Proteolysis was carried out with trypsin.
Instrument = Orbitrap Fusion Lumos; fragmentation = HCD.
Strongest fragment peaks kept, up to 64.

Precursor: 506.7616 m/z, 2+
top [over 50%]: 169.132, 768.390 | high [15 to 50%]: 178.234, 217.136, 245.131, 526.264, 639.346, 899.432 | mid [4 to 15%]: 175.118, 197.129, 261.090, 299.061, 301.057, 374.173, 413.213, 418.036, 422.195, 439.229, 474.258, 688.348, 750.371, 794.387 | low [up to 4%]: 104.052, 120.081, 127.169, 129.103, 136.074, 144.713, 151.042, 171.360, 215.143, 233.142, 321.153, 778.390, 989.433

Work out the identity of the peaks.
y1+ +R (175.118), y3+ +TY (439.229), y4+ +S (526.264), y5+ +I (639.346), y6+ +E (768.390), y7+ +M (899.432), b2+ +LM (245.131), b3+ +E (374.173), y2-NH3+ (321.153), y6-H2O+ (750.371), a2+ (217.136), int ME (261.090), immonium M (104.052), immonium Y (136.074)

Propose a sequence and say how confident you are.
LMEISTYR [99%]

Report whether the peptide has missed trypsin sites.
The peptide contains none.

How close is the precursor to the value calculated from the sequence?
Theoretical m/z = 506.7602, thus error = +2.7 ppm.

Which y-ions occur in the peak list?
y1, y3, y4, y5, y6 and y7.

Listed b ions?
b2 and b3.